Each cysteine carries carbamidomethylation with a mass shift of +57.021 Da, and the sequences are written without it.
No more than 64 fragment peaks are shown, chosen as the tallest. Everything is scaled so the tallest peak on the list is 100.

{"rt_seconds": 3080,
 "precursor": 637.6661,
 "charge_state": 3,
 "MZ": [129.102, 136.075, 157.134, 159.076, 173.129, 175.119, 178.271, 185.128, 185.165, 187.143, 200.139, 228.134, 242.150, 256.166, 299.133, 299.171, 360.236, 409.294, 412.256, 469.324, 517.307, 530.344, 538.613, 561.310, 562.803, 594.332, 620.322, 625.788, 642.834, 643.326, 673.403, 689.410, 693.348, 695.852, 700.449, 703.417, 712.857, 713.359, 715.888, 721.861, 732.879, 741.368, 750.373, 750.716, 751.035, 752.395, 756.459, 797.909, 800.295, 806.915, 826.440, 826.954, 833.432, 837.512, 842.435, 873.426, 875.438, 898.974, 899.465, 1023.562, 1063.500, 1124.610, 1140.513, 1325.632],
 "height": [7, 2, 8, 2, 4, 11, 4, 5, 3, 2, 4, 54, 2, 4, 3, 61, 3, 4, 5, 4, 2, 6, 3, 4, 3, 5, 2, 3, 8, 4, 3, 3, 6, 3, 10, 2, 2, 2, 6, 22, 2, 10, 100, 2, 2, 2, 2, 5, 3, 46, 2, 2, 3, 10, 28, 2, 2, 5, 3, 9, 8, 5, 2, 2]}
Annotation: internal-LA-28 at 157.13, internal-GT at 159.08, y1 at 175.12, internal-LA at 185.13, a2 at 200.14, b2 at 228.13, internal-ALG at 242.15, b3 at 299.17, y3 at 360.24, b4 at 412.26, y5 at 530.34, b13-18^2 at 625.79, y12^2 at 642.83, y13^2 at 693.35, y7 at 700.45, y14-18^2 at 712.86, y14-18^2 isotope at 713.36, y14^2 at 721.86, y15-18^2 at 741.37, y15^2 at 750.37, y16-18^2 at 797.91, y16^2 at 806.92, y17-18^2 at 833.43, y8 at 837.51, y17^2 at 842.44, y18^2 at 898.97, y10 at 1023.56, y11 at 1124.61
Rank 1: (carb)-ALALGGTCTGEHGIGLGKR
Confidence in the match: highly likely, 85%
Alternative assignments: something unlisted, less likely, 15%
Modifications: carbamylation on the N-terminus; Chemical formula: C79H135N27O26S; Theoretical neutral mass: 1909.9792 Da; Error: -1.4 ppm; Matched intensity: 79%; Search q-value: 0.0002; Protein match: Probable D-lactate dehydrogenase, mitochondrial (Ldhd, Q7TNG8); Taxon: Mus musculus; Neutral mass: 1909.976 Da; Order taken from the database: G10-E11, G13-I14, G15-L16, G17-K18

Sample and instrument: Source organism: Mus musculus. The sample: material: kidney; time: adult; extract: 80S ribosome (monosome) proteins. The proteins underwent trypsin digestion. Which instrument and fragmentation? Orbitrap Fusion Lumos and HCD.